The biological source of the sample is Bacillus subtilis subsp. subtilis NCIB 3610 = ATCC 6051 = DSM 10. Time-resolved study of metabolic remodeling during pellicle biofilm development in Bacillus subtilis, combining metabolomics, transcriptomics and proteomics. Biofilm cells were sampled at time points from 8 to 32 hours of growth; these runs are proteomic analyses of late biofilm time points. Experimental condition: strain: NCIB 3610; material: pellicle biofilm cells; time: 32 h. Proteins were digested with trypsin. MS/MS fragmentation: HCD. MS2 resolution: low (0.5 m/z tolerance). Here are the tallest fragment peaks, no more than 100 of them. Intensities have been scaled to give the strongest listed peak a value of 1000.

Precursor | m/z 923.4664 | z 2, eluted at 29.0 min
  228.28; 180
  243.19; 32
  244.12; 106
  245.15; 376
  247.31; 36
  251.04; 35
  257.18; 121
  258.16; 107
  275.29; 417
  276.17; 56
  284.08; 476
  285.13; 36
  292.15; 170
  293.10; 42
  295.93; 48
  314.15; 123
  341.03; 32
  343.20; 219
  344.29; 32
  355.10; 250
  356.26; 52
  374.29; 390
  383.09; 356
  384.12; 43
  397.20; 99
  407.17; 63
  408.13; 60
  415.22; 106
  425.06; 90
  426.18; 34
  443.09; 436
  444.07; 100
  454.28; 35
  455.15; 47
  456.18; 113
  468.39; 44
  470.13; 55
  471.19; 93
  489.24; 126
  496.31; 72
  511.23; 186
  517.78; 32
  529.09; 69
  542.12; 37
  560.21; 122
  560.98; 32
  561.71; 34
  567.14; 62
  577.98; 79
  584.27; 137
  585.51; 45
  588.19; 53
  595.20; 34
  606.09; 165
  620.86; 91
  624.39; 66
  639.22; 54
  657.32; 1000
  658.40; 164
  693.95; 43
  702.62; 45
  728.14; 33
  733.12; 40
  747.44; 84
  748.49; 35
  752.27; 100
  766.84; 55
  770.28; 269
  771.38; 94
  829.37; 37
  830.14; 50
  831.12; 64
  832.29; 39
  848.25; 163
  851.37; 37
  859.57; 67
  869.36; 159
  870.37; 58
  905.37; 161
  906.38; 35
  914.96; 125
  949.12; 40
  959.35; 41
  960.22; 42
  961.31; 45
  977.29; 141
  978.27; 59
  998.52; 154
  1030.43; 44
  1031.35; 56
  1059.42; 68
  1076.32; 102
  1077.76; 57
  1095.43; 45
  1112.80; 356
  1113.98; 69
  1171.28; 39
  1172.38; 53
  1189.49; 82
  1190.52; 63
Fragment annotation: 275.29 is y_2 +KK; 374.29 is y_3 +V; 489.24 is y_4 +D; 560.21 is y_5 +A; 657.32 is y_6 +P; 770.28 is y_7 +L; 869.36 is y_8 +V; 998.52 is y_9 +E; 1112.80 is y_10 +N; 620.86 is y_11^2 +K; 766.84 is y_13^2 +EY; 314.15 is b_3 +[-17.0265]-QSD; 443.09 is b_4 +E; 606.09 is b_5 +Y; 848.25 is b_7 +KN; 977.29 is b_8 +E; 1076.32 is b_9 +V; 1189.49 is b_10 +L; 257.18 is y_2-H2O; 471.19 is y_4-H2O; 851.37 is y_8-H2O; 295.93 is b_3-H2O; 425.06 is b_4-H2O; 588.19 is b_5-H2O; 959.35 is b_8-H2O; 960.22 is b_8-NH3; 1059.42 is b_9-NH3; 1172.38 is b_10-NH3; 444.07 is b_4 13C; 658.40 is y_6 13C; 771.38 is y_7 13C; 870.37 is y_8 13C; 978.27 is b_8 13C; 1113.98 is y_10 13C; 1190.52 is b_10 13C
Candidate: [-17.0265]-QSDEYKNEVLPADVKK
Certainty: secure
Modifications: cyclisation to pyroglutamate on the N-terminus | Share of listed intensity explained: 50% | Cleavages seen: 12 of 15 | Protein: Transketolase (tkt, P45694) | Protein positions: 594-609 | Species: Bacillus subtilis